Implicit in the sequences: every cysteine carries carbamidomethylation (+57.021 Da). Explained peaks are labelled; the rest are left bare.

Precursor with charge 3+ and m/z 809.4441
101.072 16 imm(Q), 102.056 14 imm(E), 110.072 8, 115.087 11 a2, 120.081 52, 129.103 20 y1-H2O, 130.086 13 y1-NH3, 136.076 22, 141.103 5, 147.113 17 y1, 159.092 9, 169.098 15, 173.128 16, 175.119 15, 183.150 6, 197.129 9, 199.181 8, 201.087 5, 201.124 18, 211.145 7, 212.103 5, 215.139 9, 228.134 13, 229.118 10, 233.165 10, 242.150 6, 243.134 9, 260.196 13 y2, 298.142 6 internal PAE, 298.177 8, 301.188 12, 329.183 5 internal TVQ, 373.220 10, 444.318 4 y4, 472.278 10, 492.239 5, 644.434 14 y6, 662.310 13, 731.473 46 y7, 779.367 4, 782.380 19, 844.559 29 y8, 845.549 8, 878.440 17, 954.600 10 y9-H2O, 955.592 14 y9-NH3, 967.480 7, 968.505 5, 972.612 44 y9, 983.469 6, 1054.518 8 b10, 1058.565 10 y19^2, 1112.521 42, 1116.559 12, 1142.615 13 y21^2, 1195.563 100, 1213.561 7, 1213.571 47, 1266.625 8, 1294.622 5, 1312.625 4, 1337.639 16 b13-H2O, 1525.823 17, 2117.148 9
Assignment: AAPAEELRDTAETVQISSLALLK
Match probability: 90%
Mods: none; Chemical formula: C105H180N28O37; Error: +1.7 ppm; Bonds covered: 10 of 22; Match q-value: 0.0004; Source protein: Proteasome regulatory non-ATPase subunit 11 (Tb10.70.4510, Q38BU2); Position in protein: 14-36; Measured neutral mass: 2425.310 Da

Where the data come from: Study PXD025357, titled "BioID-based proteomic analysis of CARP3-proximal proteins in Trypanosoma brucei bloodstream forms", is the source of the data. Source species: Trypanosoma brucei. Experimental condition: material: cells; time: bloodstream form. The protease used was trypsin. Instrument = Q Exactive. Processing: isotope clusters collapsed and converted to charge 1; other peaks left as measured.